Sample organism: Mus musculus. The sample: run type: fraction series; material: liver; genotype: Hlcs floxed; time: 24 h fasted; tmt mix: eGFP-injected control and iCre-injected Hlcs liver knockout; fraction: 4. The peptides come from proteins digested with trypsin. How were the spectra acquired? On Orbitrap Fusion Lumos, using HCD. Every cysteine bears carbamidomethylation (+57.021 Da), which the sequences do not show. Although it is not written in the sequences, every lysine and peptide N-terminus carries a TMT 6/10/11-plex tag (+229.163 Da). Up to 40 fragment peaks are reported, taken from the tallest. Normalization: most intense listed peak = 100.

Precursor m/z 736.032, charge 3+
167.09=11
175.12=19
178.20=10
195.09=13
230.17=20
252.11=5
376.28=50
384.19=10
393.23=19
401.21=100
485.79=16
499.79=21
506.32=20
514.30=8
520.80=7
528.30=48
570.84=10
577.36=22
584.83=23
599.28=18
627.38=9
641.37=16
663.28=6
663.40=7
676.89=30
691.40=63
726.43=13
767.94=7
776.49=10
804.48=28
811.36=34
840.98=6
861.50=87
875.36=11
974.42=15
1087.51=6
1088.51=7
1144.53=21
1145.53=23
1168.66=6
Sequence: YIANLGHGLYPDM[+15.9949]DPER (secure)
Modified residues: oxidation on M13
Molecular formula: C95[13C]4H149N24[15N]O30S
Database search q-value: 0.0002
Protein: Uroporphyrinogen decarboxylase (Urod, P70697)
Organism: Mus musculus
Observed mass: 2205.074 Da
Assignments: internal GH-28 = 167.09, y(1) = 175.12, internal GH = 195.09, intact tag = 230.17, internal GHG = 252.11, y(3)-17 = 384.19, b(1) = 393.23, y(3) = 401.21, b(7)(2+) = 499.79, b(2) = 506.32, b(8)(2+) = 528.30, b(3) = 577.36, b(9)(2+) = 584.83, y(5)-64 = 599.28, y(5) = 663.28, a(4) = 663.40, b(4) = 691.40, a(5) = 776.49, b(5) = 804.48, y(7)-64 = 811.36, b(6) = 861.50, y(7) = 875.36, y(8)-64 = 974.42, y(9)-64 = 1087.51, y(9)-64 13C = 1088.51, y(10)-64 = 1144.53, y(10)-64 13C = 1145.53